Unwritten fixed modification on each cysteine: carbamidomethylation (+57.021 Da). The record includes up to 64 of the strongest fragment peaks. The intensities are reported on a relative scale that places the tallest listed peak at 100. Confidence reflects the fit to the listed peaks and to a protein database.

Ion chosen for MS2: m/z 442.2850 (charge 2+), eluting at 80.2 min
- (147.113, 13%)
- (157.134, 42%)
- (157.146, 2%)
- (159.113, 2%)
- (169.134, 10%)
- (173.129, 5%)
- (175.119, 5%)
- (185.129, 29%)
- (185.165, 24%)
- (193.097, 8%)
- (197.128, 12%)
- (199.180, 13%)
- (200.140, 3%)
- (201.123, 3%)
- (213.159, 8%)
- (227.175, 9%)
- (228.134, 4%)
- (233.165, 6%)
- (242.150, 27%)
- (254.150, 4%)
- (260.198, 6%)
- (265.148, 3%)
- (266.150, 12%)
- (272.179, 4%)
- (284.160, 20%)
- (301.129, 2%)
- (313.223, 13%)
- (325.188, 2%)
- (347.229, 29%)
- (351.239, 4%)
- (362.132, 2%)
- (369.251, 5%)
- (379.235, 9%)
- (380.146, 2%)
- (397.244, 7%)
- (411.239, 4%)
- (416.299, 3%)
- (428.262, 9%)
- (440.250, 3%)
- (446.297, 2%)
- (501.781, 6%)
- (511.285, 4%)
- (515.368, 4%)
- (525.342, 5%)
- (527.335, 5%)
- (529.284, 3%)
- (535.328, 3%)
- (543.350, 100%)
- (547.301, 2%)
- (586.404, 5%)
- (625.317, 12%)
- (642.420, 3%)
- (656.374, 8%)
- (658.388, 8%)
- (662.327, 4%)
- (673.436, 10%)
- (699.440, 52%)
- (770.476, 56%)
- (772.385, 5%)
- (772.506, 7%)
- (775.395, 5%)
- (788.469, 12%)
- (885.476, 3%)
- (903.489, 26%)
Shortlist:
* IAGVPVSIK: confident
PTMs: none
Elemental formula: C41H74N10O11
Explained intensity: 63%
Bond coverage: 8 of 8
Species: Bdellovibrio bacteriovorus
Measured neutral mass: 882.555 Da
Order not fixed by the main ion series: none
Matched peaks:
147.113	y1
157.134	a2
169.134	internal-VP-28
173.129	internal-SI-28
185.129	b2
197.128	internal-VP
201.123	internal-SI
228.134	internal-AGV
242.150	b3
254.150	internal-GVP
260.198	y2
266.150	internal-PVS-18
272.179	y5^2
284.160	internal-PVS
325.188	internal-AGVP
347.229	y3
397.244	internal-PVSI
446.297	y4
525.342	y5-18
543.350	y5
642.420	y6
699.440	y7
770.476	y8

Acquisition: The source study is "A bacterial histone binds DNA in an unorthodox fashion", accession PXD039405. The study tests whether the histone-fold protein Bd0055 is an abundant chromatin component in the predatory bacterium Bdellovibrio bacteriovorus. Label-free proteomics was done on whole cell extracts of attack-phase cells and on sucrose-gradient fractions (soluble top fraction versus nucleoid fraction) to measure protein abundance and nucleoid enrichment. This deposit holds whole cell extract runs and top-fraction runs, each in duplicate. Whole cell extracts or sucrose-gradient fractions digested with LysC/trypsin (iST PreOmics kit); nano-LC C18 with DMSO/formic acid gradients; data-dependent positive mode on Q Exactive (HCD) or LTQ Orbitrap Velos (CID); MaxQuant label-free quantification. Protease used: trypsin. The method of fragmentation was HCD.